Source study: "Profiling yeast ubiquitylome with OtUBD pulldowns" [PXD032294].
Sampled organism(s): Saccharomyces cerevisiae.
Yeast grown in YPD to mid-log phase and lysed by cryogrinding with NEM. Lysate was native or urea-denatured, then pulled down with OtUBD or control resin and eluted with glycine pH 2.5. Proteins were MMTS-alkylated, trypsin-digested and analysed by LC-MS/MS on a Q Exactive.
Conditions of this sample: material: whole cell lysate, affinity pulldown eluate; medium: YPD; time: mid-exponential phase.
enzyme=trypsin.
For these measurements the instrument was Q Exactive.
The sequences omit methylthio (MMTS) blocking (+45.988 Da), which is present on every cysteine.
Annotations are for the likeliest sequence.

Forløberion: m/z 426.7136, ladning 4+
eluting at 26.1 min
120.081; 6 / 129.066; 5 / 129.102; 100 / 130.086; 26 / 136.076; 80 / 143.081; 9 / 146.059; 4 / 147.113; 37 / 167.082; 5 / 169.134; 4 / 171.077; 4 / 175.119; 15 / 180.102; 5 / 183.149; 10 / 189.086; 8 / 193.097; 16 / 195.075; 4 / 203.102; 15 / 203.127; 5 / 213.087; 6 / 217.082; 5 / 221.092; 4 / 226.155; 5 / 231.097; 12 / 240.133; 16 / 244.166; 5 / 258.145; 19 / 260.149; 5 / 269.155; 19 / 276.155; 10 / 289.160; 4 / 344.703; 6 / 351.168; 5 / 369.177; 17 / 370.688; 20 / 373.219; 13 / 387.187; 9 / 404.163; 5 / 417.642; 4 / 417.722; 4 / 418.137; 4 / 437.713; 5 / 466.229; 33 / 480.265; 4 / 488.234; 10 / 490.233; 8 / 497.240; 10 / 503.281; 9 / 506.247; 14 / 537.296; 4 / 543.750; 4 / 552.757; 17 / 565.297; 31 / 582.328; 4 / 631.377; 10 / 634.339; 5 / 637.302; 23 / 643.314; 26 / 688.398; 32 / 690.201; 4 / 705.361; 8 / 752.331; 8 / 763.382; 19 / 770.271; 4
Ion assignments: {"147.113": "y1 +K", "276.155": "y2 +E", "203.102": "y3 2+ +E", "506.247": "y4 +T", "634.339": "y5 +K", "763.382": "y6 +E", "497.240": "y8 2+ +TE", "387.187": "b3 +EEK", "129.102": "y1-H2O", "130.086": "y1-NH3", "258.145": "y2-H2O", "488.234": "y4-H2O", "437.713": "y7-H2O 2+", "552.757": "y9-NH3 2+", "369.177": "b3-H2O", "466.229": "b4-H2O", "565.297": "b5-H2O", "231.097": "a2"}
Peptide call: EEKPVQTEEKTEEK, 99%
Elemental formula: C71H118N18O30
Calculated mass: 1702.8261 Da
Error: -0.5 ppm
Matched intensity: 46%
Backbone bonds with an ion: 8 of 13
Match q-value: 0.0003
Source protein: Eukaryotic peptide chain release factor GTP-binding subunit (SUP35, P05453)